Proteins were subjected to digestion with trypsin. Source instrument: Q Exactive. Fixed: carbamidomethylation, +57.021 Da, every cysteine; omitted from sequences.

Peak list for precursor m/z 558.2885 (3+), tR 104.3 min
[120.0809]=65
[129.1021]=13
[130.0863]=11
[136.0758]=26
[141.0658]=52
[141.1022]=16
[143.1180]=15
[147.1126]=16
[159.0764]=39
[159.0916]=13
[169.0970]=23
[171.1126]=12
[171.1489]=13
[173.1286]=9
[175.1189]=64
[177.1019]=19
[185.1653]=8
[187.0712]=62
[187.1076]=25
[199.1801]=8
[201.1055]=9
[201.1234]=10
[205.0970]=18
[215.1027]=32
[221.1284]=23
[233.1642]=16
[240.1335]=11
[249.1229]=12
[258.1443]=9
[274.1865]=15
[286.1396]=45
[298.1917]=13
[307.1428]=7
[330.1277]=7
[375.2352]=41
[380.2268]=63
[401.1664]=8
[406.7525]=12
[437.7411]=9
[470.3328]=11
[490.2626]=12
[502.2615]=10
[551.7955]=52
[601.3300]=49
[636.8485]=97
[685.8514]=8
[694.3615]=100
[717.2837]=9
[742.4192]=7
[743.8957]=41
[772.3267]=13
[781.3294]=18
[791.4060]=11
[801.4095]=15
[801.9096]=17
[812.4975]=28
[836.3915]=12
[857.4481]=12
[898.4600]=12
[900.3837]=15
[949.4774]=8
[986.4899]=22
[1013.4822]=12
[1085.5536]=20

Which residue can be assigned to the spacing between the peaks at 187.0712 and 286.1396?
The observed gap, 99.0684, agrees with the residue mass of valine (V), 99.0684.

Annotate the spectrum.
175.1189 [y1 +R] | 274.1865 [y2 +V] | 375.2352 [y3 +T] | 490.2626 [y4 +D] | 380.2268 [y6 2+ +LR] | 437.7411 [y7 2+ +D] | 502.2615 [y8 2+ +E] | 551.7955 [y9 2+ +V] | 601.3300 [y10 2+ +V] | 636.8485 [y11 2+ +A] | 694.3615 [y12 2+ +D] | 743.8957 [y13 2+ +V] | 801.4095 [y14 2+ +D] | 187.0712 [b2 +AD] | 286.1396 [b3 +V] | 401.1664 [b4 +D] | 742.4192 [y6-NH3] | 857.4481 [y7-NH3] | 986.4899 [y8-NH3] | 1085.5536 [y9-NH3] | 685.8514 [y12-NH3 2+] | 159.0764 [a2] | 258.1443 [a3] | 143.1180 [int AV-CO] | 171.1126 [int AV] | 173.1286 [int TV-CO] | 187.1076 [int DV-CO] | 201.1234 [int TV] | 215.1027 [int DV] | 330.1277 [int DVD] | 801.9096 [y14 2+ 13C]

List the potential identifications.
1. ADVDAVVEDLRDTVR (confidence 99%)

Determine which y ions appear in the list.
y1, y2, y3, y4, y6, y7, y8, y9, y10, y11, y12, y13 and y14.